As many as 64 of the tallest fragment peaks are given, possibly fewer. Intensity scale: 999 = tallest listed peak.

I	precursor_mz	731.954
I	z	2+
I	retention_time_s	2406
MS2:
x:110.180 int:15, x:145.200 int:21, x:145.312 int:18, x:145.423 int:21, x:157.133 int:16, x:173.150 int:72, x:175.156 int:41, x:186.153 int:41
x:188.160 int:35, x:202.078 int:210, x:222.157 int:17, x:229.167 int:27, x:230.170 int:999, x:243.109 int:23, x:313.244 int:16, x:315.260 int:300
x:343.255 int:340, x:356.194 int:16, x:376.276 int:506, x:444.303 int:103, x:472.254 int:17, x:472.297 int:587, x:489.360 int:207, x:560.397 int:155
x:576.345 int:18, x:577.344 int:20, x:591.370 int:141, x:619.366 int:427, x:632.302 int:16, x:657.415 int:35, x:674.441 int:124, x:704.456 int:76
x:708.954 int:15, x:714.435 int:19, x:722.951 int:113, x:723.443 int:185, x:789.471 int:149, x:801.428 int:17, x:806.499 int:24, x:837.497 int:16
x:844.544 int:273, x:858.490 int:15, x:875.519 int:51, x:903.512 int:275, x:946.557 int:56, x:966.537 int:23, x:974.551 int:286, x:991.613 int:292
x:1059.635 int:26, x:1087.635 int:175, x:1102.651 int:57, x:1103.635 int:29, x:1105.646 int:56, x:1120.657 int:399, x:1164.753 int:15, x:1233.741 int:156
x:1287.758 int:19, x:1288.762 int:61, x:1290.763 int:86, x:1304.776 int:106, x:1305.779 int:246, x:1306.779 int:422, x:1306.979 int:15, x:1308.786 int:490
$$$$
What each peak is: 230.170 whole tag | 243.109 int. GNA | 315.260 a1 | 343.255 b1 | 356.194 int. LGNA | 376.276 y1 | 444.303 a2 | 472.297 b2 | 489.360 y2 | 560.397 y3 | 591.370 a3 | 619.366 b3 | 657.415 y4-NH3 | 674.441 y4 | 714.435 b4-H2O | 722.951 precursor-H2O^2 | 723.443 precursor-NH3^2 | 789.471 b5 | 844.544 y6 | 875.519 a6 | 903.512 b6 | 946.557 a7 | 974.551 b7 | 991.613 y7 | 1059.635 a8 | 1087.635 b8 | 1102.651 y8-H2O | 1103.635 y8-NH3 | 1120.657 y8
Leading candidate: [+229.1629]-IEFLGNALK[+229.1629] - 99%
PTMs: a TMT 6/10/11-plex tag on the N-terminus and a TMT 6/10/11-plex tag on K9
Elemental formula: C63[13C]8H117N13[15N]2O17
Bonds covered: 7 of 8
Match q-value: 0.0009
Order taken from the database: L4-G5

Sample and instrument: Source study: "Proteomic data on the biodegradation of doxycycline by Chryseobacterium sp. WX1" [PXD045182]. The sample comes from Chryseobacterium sp. P567. The sample: strain: WX1; material: cells; time: 24 h; medium: doxycycline degradation medium. Cleaved with trypsin. Setup: Orbitrap Exploris 480, HCD.